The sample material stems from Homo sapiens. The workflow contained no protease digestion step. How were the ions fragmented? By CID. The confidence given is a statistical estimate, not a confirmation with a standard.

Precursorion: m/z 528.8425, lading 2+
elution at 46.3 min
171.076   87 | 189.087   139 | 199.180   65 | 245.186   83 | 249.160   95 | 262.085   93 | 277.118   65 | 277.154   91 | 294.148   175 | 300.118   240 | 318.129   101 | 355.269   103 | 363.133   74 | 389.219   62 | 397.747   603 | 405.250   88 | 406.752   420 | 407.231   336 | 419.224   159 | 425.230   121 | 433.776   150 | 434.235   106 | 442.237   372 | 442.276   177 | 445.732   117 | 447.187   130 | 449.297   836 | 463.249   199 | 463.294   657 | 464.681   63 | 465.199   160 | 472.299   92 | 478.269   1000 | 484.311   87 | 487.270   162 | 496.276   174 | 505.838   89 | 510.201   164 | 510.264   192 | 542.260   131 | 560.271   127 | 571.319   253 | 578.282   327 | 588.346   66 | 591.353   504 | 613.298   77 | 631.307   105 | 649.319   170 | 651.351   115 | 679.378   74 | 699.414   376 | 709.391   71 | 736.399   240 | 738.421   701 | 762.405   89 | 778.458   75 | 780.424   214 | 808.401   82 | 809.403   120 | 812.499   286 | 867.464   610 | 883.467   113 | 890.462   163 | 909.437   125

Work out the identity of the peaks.
y2 (245.186); b4 (442.276); b5 (571.319); b6 (699.414); b7 (812.499); b7++ (406.752); b8++ (463.294); b7-H2O++ (397.747); KLI internal (355.269); EKLI internal (484.311)

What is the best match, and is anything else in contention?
{"RSVVEKLIL": "95%"}
Further peaks fit a co-eluting peptide: STEFLALM[+15.9949]K (2+, m/z 528.28): b2 (189.087); y2 (294.148); b3 (318.129); y3 (407.231); b4 (465.199); y4 (478.269); b5 (578.282); y5 (591.353); b6 (649.319); y6 (738.421); b7 (762.405); y7 (867.464); b8 (909.437)